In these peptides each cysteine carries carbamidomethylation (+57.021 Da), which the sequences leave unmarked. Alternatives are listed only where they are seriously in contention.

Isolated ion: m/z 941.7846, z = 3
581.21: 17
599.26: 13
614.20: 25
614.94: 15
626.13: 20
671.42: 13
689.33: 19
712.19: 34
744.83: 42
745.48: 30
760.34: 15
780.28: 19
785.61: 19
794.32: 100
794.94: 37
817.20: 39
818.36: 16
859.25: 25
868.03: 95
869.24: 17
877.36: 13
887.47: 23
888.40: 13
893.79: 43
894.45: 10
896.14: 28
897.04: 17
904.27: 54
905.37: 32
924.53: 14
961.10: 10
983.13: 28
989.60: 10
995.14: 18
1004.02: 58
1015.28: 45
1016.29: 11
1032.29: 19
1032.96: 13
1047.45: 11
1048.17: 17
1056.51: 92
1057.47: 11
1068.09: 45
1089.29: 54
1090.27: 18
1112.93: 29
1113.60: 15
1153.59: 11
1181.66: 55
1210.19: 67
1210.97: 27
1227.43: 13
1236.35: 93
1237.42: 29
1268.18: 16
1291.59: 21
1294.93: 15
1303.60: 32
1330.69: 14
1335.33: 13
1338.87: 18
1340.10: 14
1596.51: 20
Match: SGPYGHIFRPDNFVFGQSGAGNNWAK (confidence 0.99)
Mods: none
Calculated mass: 2822.3313 Da
Precursor mass error: +0.2 ppm
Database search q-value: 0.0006
Peak identities:
m/z 794.32: b14++
m/z 868.03: b15++
m/z 1236.35: y12
m/z 1056.51: y19++
m/z 1210.19: y22++
m/z 1004.02: b18++
m/z 1181.66: y21++
m/z 904.27: y9
m/z 1089.29: y11
m/z 1015.28: b9
m/z 1068.09: b20++
m/z 893.79: y24+++
m/z 744.83: b13++
m/z 817.20: y8
m/z 712.19: b7
m/z 1303.60: b24++
m/z 905.37: y9 13C
m/z 1112.93: y20++
m/z 1237.42: y12 13C
m/z 983.13: y18++
m/z 859.25: b8
m/z 614.20: y5-H2O or b11++
m/z 1291.59: y23++
m/z 1596.51: y15
m/z 1032.29: y10
m/z 1090.27: y11 13C
m/z 1338.87: b25++
m/z 818.36: y8 13C
m/z 760.34: y7
m/z 1227.43: b11
m/z 671.42: b12++
m/z 1016.29: b9 13C
m/z 1047.45: y19-H2O++
m/z 1153.59: b22++

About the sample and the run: Species: Oryza sativa. Experimental condition: material: undifferentiated cultured cells; extract: tryptic digest. Enzyme used for proteolysis: trypsin. Acquisition instrument: LTQ Orbitrap. Fragment m/z values are accurate only to about 0.5.